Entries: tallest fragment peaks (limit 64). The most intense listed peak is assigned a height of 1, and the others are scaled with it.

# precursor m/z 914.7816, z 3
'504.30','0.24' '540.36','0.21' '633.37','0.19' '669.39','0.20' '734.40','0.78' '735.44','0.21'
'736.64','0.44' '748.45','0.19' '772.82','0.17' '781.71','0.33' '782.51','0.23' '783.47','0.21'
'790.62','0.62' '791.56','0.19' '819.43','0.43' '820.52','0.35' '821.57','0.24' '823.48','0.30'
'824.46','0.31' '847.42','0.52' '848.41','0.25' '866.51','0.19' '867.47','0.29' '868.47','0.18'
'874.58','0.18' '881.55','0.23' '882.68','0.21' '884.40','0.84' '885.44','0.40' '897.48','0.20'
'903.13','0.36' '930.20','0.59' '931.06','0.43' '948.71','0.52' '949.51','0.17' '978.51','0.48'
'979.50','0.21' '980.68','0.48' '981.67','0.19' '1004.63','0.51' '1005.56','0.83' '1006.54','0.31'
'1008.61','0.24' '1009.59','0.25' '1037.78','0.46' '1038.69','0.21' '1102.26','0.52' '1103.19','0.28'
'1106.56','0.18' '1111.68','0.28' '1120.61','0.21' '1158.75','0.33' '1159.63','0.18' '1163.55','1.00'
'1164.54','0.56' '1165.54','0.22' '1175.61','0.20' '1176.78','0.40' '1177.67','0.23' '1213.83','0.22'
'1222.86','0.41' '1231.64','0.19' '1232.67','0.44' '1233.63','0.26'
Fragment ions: y4 (504.30), y5 +E (633.37), y6 +T (734.40), y7 +I (847.42), y8 +M (978.51), y9 +Q (1106.56), y10 +G (1163.55), y16^2 (881.55), y17^2 +P (930.20), y18^2 +T (980.68), y19^2 +N (1037.78), y20^2 +E (1102.26), y21^2 +L (1158.75), y22^2 +Q (1222.86), b5 (540.36), b6 +E (669.39), b8 +NT (884.40), b15^2 (790.62), b18^2 +GQM (948.71), b22^2 (1176.78), y14^2 or b15-H2O^2 (781.71), y6+i (735.44), y7+i (848.41), b8+i (885.44), y8+i (979.50), y10+i (1164.54)
Putative peptide: NAIQLENTPAQDGNLGQMITEIEDK - 99%
Elemental formula: C114H188N32O44S; Calculated monoisotopic mass: 2741.3178 Da; Error: +1.9 ppm; Explained intensity: 52%; From protein: AB hydrolase-1 domain-containing protein (KP509_31G023700, A0A8T2QWJ7); Measured neutral mass: 2741.323 Da

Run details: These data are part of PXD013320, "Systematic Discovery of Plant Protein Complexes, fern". The sample is from Ceratopteris richardii. Sample conditions: run type: fraction series; material: frond extract; extract: native extract, size exclusion chromatography. Protease used: trypsin. For these measurements the instrument was Orbitrap Fusion. Fragment tolerance: 0.5 m/z.